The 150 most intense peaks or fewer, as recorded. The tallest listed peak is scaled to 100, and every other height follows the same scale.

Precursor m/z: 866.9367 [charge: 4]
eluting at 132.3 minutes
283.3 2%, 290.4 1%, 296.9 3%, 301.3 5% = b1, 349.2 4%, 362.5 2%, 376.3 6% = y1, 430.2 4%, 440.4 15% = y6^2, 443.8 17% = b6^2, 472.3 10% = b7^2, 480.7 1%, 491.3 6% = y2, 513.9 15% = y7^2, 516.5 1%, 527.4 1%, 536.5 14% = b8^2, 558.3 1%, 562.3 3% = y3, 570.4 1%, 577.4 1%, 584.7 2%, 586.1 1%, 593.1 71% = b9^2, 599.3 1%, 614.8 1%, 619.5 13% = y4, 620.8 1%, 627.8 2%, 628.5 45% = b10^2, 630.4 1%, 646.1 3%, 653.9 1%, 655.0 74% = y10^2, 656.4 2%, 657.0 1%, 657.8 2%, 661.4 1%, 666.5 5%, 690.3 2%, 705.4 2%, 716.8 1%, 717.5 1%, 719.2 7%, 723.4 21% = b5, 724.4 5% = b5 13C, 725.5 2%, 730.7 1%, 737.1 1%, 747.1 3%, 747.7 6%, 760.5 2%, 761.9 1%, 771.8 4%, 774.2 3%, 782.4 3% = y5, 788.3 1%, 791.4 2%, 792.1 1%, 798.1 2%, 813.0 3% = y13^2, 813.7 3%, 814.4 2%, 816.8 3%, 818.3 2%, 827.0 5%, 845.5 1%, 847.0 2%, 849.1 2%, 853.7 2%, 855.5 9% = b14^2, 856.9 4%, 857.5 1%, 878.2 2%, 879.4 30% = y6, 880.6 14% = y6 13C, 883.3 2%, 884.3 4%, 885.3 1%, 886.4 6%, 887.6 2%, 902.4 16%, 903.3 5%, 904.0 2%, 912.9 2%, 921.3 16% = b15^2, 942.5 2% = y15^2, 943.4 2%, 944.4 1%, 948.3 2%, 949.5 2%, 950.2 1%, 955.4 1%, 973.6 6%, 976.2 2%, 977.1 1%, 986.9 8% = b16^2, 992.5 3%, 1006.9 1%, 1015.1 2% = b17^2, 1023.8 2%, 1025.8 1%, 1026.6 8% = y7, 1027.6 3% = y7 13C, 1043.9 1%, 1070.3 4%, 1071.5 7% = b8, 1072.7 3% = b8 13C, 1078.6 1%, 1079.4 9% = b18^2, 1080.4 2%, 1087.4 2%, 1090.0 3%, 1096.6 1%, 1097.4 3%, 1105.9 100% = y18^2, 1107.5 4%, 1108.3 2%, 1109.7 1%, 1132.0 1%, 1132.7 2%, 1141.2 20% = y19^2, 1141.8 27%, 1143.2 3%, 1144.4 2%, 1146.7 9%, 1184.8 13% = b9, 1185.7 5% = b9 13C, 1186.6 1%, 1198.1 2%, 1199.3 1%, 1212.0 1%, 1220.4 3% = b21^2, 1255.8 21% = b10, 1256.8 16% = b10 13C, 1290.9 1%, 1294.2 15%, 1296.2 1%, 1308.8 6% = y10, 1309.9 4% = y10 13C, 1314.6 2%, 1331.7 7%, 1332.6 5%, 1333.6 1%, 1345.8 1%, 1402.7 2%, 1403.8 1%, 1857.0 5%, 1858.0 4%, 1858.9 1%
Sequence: (tmt)-APPPMYGQLAPTQQMMGQPGQFPYGADK(tmt)
Chance of being right: 99%
Elemental formula: C150[13C]8H240N36[15N]2O43S3 | Error: +1.3 ppm | Matched intensity: 67% | Cleavages seen: 20 of 27 | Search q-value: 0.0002

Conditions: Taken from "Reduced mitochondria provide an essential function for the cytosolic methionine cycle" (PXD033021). Taxonomy: Paratrimastix pyriformis. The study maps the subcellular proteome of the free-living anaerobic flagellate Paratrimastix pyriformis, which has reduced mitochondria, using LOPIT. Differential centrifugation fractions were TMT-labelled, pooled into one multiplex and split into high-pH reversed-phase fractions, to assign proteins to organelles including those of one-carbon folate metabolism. Sample conditions: material: cells; tmt channels: differential centrifugation subcellular fractions (LOPIT). The peptides result from digestion with trypsin. Fragmentation by CID; spectra measured on Orbitrap Fusion. MS2 resolution: low (0.5 m/z tolerance).